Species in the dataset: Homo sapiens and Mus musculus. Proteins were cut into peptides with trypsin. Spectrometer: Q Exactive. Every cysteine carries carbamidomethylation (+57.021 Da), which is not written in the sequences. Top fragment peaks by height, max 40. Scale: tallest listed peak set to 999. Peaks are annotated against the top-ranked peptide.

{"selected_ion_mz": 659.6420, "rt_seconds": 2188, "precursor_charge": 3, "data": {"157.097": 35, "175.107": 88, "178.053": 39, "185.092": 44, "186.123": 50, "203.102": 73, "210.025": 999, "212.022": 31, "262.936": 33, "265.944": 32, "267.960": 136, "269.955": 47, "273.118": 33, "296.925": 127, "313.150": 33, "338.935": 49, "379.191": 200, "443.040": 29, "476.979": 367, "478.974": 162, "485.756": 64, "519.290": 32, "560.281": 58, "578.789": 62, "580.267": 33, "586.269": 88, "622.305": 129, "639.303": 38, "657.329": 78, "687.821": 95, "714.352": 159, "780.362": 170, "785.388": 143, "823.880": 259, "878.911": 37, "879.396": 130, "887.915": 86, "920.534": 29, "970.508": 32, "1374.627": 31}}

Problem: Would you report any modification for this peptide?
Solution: No modification to report.

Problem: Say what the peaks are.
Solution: {"a2": 175.107, "b2-H2O": 185.092, "int(GK)": 186.123, "b2": 203.102, "int(QSG)": 273.118, "b3-H2O": 313.150, "y11++": 485.756, "y6": 560.281, "y13++": 578.789, "y14++": 622.305, "y7": 657.329, "y15++": 687.821, "y8": 714.352, "y17++": 780.362, "y9": 785.388, "y18++": 823.880, "y19-H2O++": 878.911, "y19-NH3++": 879.396, "y19++": 887.915, "y11": 970.508, "y15": 1374.627}

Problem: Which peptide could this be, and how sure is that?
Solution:
1. TTQSGQMSGEGKAGPPGGSSR	0.99

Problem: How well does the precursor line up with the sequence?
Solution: +1.2 ppm, based on a calculated m/z of 659.6412.

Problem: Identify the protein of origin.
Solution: Cleavage and polyadenylation specificity factor subunit 6 (CPSF6, Q16630, Homo sapiens), residues 174 to 194.